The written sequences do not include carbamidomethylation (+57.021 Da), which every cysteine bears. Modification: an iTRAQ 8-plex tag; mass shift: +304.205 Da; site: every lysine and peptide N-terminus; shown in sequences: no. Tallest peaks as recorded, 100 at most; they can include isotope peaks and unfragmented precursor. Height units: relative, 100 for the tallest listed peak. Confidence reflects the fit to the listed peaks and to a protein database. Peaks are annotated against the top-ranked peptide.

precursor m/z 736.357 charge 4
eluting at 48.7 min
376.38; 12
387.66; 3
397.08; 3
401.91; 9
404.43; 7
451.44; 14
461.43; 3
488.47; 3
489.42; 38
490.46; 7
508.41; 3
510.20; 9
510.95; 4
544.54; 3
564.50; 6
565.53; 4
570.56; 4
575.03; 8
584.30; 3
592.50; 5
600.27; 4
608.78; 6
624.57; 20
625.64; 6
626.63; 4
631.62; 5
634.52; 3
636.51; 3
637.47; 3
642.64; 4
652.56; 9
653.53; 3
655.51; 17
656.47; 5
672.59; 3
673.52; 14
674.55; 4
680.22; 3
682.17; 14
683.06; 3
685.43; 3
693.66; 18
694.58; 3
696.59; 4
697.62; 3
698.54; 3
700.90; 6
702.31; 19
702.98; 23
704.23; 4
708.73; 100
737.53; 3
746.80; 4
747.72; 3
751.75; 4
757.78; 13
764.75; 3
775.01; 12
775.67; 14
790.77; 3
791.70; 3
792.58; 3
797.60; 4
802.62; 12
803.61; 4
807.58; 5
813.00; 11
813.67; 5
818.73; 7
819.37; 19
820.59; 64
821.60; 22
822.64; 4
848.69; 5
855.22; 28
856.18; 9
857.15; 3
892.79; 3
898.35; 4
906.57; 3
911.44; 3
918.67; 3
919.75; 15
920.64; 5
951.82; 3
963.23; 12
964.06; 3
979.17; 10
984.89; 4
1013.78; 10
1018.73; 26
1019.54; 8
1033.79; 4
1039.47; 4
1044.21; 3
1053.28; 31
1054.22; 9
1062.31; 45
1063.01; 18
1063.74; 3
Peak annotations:
ion	m/z
y6	807.58
y8 +PD	1019.54
y10^2 +VE	624.57
y11^2 +D	682.17
y13^2 +VS	775.01
y14^2 +C	855.22
y15^2 +E	919.75
y16^2 +S	963.23
y17^2 +T	1013.78
y18^2 +P	1062.31
y18^3	708.73
b1 +A	376.38
b2 +L	489.42
b4 +PS	673.52
b5 +F	820.59
b7 +PT	1018.73
y18-H2O^2	1053.28
b4-H2O	655.51
b5-H2O	802.62
a2	461.43
b2 iso1	490.46
b4-H2O iso1	656.47
b4 iso1	674.55
b5-H2O iso1	803.61
b5 iso1	821.60
Leading candidate: ALPSFPTSECVSDVEPDTREM[Oxidation]VR
Certainty: 99%
Explained intensity: 55%
Bond coverage: 13 of 22
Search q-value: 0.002
Neutral mass: 2941.399 Da

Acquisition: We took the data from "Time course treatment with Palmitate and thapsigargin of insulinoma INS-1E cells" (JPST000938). The sample material stems from Rattus rattus. Sample conditions: material: INS-1E insulinoma cells; strain: INS-1E. The digest was prepared with trypsin. The mass spectrometer used was LTQ Orbitrap Velos, with CID as the fragmentation method. The fragment scans are low resolution (about ±0.5 m/z).